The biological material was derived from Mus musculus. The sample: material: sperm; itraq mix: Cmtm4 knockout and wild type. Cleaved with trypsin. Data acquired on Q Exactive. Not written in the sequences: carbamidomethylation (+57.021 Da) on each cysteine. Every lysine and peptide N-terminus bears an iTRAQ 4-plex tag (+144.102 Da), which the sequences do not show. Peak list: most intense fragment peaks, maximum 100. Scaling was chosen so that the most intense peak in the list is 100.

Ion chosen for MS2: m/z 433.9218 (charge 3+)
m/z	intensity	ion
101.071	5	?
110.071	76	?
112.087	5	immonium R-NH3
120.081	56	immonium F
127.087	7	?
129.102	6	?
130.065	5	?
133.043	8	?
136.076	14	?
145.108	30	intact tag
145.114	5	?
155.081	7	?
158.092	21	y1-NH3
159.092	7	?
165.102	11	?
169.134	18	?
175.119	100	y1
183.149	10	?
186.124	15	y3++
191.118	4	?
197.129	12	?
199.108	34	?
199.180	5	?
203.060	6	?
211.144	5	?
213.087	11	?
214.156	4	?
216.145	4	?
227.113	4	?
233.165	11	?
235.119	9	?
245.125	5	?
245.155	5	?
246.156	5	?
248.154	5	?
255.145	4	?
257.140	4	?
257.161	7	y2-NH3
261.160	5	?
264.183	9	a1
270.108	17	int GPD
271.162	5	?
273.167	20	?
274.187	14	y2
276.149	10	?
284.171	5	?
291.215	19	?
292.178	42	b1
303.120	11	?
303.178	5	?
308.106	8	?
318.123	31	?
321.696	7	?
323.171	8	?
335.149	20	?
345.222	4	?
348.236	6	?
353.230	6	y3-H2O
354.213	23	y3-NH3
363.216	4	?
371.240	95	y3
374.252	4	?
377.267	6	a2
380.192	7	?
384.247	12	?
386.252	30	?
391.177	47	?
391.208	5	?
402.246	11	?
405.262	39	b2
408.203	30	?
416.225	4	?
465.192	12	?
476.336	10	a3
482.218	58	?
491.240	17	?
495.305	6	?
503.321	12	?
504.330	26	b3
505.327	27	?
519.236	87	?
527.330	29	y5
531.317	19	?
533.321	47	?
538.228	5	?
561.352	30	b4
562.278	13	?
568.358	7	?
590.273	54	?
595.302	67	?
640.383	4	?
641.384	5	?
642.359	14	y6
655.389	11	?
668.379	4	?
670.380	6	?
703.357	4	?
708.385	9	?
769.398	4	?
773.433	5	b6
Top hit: FLVGPDGVPVR
Reliability: very high, 99%
Mods: only the fixed ones
Precursor mass error: -2.5 ppm
Bond coverage: 9 of 10
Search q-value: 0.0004
Protein's organism: Mus musculus
Precursor neutral mass: 1298.744 Da
Order not shown by the fragments: G7-V8